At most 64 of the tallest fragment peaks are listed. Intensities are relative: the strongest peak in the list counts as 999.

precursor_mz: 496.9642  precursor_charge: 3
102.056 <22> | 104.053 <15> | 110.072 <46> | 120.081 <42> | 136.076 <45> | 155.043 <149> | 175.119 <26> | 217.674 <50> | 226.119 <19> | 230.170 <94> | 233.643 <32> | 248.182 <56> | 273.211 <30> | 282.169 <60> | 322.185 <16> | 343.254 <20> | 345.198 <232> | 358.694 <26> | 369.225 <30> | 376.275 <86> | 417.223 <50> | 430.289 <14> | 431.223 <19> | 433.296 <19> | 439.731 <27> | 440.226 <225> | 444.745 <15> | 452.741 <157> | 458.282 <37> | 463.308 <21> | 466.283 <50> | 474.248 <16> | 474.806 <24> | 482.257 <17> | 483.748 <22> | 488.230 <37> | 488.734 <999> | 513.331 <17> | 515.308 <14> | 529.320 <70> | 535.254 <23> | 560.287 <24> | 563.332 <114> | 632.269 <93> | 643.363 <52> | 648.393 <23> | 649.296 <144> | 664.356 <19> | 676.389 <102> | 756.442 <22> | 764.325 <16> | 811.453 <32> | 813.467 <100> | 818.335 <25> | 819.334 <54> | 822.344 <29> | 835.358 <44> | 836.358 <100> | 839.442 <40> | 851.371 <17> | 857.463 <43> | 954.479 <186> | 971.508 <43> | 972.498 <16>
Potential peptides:
- (tmt)-LNEGLGLPPPPR	90%
Molecular formula: C65[13C]4H114N17[15N]O18
Monoisotopic mass: 1487.8663 Da
Bond coverage: 8 of 11
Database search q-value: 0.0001
Protein match: Scaffold attachment factor B2 (Safb2, A0A8I6AJV7)
Location: 874-885
Protein's organism: Rattus norvegicus
Observed mass: 1487.871 Da
Order not shown by the fragments: N2-G4
Labelled peaks:
- 102.056: immonium E
- 175.119: y1
- 230.170: intact tag
- 233.643: y4²⁺
- 282.169: y5²⁺
- 343.254: b1
- 369.225: y3
- 466.283: y4
- 563.332: y5
- 643.363: b4
- 756.442: b5
- 813.467: b6

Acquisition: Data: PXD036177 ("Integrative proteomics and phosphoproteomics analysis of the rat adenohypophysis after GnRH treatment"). The origin of the sample is Rattus norvegicus. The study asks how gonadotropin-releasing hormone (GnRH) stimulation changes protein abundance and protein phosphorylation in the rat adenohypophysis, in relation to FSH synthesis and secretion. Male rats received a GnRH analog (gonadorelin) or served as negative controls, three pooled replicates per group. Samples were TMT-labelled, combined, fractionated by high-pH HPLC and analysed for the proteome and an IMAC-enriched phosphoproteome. The peptides result from digestion with trypsin. Instrument: Q Exactive HF; fragmentation: HCD.